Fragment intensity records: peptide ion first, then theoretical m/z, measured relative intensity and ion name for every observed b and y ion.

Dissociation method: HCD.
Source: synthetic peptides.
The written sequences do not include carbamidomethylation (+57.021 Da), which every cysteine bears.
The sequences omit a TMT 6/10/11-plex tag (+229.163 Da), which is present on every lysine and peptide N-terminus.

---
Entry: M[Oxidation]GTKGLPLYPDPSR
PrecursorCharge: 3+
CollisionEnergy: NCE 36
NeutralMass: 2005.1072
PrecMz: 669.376
peak_mz: [175.12, 359.20, 475.28, 531.82, 571.28, 580.35, 636.89, 718.42, 734.35, 736.43, 815.46, 824.46, 847.43, 944.48, 1062.64, 1114.59]
rel_int: [14, 100, 2, 9, 4, 1, 8, 5, 2, 3, 5, 9, 1, 9, 1, 2]
assignment: ["y1", "y3", "b5++", "b6++", "y5", "b7++", "b8++", "b9++", "y6", "y11++", "y13++", "b11++", "y7", "y8", "b6", "y10"]

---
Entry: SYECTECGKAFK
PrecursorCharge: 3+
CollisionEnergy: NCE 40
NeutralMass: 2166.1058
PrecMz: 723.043
peak_mz: [317.20, 376.28, 476.32, 480.27, 504.83, 523.34, 584.85, 594.38, 609.31, 649.37, 699.89, 769.34, 779.91, 787.37, 822.89, 844.43, 870.39, 896.43, 925.96, 951.64, 999.43, 1008.66, 1159.46, 1168.69, 1216.48, 1297.73, 1398.78, 1558.81]
rel_int: [98, 100, 9, 55, 17, 78, 33, 81, 89, 16, 11, 39, 25, 38, 17, 19, 29, 8, 16, 5, 45, 18, 22, 16, 16, 9, 6, 5]
assignment: ["b1", "y1", "y4++", "b2", "y5++", "y2", "y6++", "y3", "b3", "y7++", "y8++", "b4", "y9++", "b9++", "b10++", "y10++", "b5", "b11++", "y11++", "y4", "b6", "y5", "b7", "y6", "b8", "y7", "y8", "y9"]

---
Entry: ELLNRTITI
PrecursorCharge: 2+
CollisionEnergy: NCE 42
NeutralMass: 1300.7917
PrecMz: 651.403
peak_mz: [132.10, 233.15, 359.21, 428.27, 447.28, 472.30, 478.79, 535.33, 585.38, 585.86, 603.38, 699.42, 717.43, 830.51, 855.52, 943.59]
rel_int: [13, 49, 88, 59, 6, 100, 25, 14, 89, 19, 12, 42, 20, 27, 2, 29]
assignment: ["y1", "y2", "b1", "b5++", "y4", "b2", "b6++", "b7++", "b3", "b8++", "y5", "b4", "y6", "y7", "b5", "y8"]

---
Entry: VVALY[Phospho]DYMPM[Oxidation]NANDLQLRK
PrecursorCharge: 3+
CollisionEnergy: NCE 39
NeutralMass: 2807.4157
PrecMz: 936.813
peak_mz: [323.23, 329.24, 376.28, 387.26, 428.31, 443.81, 499.34, 501.32, 532.38, 558.34, 593.86, 612.43, 645.46, 650.88, 724.40, 772.92, 838.44, 855.46, 886.60, 919.98, 970.48, 1001.63, 1133.55, 1186.71, 1264.59, 1300.75, 1544.84]
rel_int: [3, 100, 34, 4, 83, 81, 69, 7, 5, 7, 7, 43, 4, 14, 2, 21, 3, 12, 18, 5, 50, 4, 23, 5, 16, 6, 3]
assignment: ["y3++", "b1", "y1", "y4++", "b2", "y5++", "b3", "y6++", "y2", "y7++", "y8++", "b4", "y3", "y9++", "y10++", "y11++", "y12++", "b5", "y5", "y13++", "b6", "y6", "b7", "y8", "b8", "y9", "y11"]

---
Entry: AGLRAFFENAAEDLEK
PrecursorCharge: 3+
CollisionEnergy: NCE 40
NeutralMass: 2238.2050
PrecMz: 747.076
peak_mz: [120.08, 301.21, 314.21, 349.73, 358.23, 376.28, 423.26, 471.31, 496.80, 505.32, 561.32, 618.34, 618.40, 627.41, 653.86, 689.38, 698.45, 733.43, 753.90, 811.41, 862.47, 867.95, 932.48, 933.51, 941.50, 970.01, 992.59, 1004.55, 1118.59, 1121.63, 1235.67, 1247.63, 1306.71, 1377.75, 1394.70, 1506.79, 1621.82]
rel_int: [65, 14, 17, 4, 10, 93, 8, 10, 9, 61, 44, 52, 44, 6, 42, 32, 2, 56, 23, 100, 40, 9, 11, 34, 5, 6, 6, 13, 11, 18, 14, 5, 6, 4, 6, 5, 16]
assignment: ["immonium F", "b1", "b4++", "b5++", "b2", "y1", "b6++", "b3", "b7++", "y2", "b8++", "b9++", "y3", "b4", "b10++", "b11++", "b5", "y4", "b12++", "b13++", "y5", "b14++", "b15++", "y6", "y14++", "y15++", "b7", "y7", "y8", "b8", "b9", "y9", "b10", "b11", "y10", "b12", "b13"]

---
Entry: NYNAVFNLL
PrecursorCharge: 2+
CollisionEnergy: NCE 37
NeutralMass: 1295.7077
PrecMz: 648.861
peak_mz: [132.10, 245.19, 344.21, 507.28, 621.32, 692.36, 790.45, 791.42, 938.49, 1052.54]
rel_int: [2, 9, 9, 9, 35, 100, 2, 71, 20, 18]
assignment: ["y1", "y2", "b1", "b2", "b3", "b4", "y7", "b5", "b6", "b7"]